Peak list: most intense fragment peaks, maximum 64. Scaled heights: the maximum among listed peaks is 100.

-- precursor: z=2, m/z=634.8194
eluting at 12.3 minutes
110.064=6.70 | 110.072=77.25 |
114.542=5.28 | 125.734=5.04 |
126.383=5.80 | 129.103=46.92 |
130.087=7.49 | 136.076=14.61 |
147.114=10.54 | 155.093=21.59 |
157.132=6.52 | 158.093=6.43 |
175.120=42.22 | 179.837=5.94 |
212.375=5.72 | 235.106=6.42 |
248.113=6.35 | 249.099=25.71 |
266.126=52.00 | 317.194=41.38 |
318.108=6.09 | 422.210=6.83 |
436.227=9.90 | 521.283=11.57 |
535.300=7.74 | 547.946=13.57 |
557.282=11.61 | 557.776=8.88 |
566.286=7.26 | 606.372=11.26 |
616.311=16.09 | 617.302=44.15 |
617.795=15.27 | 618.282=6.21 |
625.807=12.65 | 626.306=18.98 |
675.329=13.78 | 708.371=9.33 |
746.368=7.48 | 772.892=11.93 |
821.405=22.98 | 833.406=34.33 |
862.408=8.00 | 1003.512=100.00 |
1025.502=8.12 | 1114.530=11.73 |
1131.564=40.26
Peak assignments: 175.120 is y1 +R, 675.329 is y5, 746.368 is y6 +A, 833.406 is y7 +S, 1003.512 is y9 +GI, 1131.564 is y10 +Q, 566.286 is y10^2, 266.126 is b2 +HQ, 436.227 is b4 +GI, 158.093 is y1-NH3, 1114.530 is y10-NH3, 557.282 is y10-H2O^2, 557.776 is y10-NH3^2, 248.113 is b2-H2O, 249.099 is b2-NH3, 625.807 is p-H2O^2, 626.306 is p-NH3^2, 110.072 is immonium H
Likeliest peptide: HQGISAEELER
Estimated probability: 99%
Mods: none; Theoretical neutral mass: 1267.6157 Da; Precursor error: +6.7 ppm; Explained intensity: 56%; Bonds covered: 6 of 10; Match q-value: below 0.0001; Protein match: Mitochondrial-processing peptidase subunit beta (DEACI_0968, A0A8S0W9E5); Position in protein: 324-334; Organism: Acididesulfobacillus acetoxydans

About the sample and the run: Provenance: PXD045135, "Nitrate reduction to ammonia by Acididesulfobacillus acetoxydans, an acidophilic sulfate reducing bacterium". Organism of origin: Acididesulfobacillus acetoxydans. Sample details: strain: DSM 29876; material: cells; medium: anoxic basal medium with glycerol and yeast extract; time: mid-exponential phase; treatment: nitrate as electron acceptor (20 mM nitrate). The peptides come from proteins digested with trypsin. The fragmentation method was HCD, and the measurements were made on Orbitrap Exploris 480.